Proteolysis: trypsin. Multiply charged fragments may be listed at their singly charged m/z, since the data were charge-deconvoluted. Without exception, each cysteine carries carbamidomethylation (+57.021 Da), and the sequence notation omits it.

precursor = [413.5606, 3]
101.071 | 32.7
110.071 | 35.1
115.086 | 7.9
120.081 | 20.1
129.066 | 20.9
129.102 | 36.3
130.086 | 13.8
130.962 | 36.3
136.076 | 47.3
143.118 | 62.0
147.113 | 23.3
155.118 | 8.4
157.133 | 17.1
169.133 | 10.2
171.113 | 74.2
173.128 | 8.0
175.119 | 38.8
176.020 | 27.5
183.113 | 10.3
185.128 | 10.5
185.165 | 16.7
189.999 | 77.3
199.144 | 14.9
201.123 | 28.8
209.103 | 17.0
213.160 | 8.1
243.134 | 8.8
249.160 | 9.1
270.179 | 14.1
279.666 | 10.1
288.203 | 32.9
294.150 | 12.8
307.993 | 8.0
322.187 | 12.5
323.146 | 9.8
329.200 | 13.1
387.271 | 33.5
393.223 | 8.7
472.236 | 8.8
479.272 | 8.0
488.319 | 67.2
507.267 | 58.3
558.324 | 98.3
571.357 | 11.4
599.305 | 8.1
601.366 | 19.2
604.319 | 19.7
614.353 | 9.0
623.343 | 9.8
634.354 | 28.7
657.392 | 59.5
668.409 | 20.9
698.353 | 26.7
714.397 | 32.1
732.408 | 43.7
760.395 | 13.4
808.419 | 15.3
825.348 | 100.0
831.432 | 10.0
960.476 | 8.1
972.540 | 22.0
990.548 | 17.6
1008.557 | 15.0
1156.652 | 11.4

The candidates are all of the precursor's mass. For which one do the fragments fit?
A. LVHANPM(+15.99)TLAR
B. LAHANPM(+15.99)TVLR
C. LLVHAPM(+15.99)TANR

Option B, LAHANPM(+15.99)TVLR. In terms of matched b and y ions, the counts are 2 for A, 10 for B and 1 for C.

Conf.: very strong
Ions assigned: 110.071 H immonium, 157.133 a2, 175.119 y1, 185.128 b2, 288.203 y2, 294.150 b6-NH3++, 322.187 b3, 323.146 int HAN, 387.271 y3, 393.223 b4, 479.272 a5, 488.319 y4, 507.267 b5, 571.357 y5-CH4SO, 604.319 b6, 668.409 y6-CH4SO, 714.397 y6-H2O, 732.408 y6, 990.548 y9-CH4SO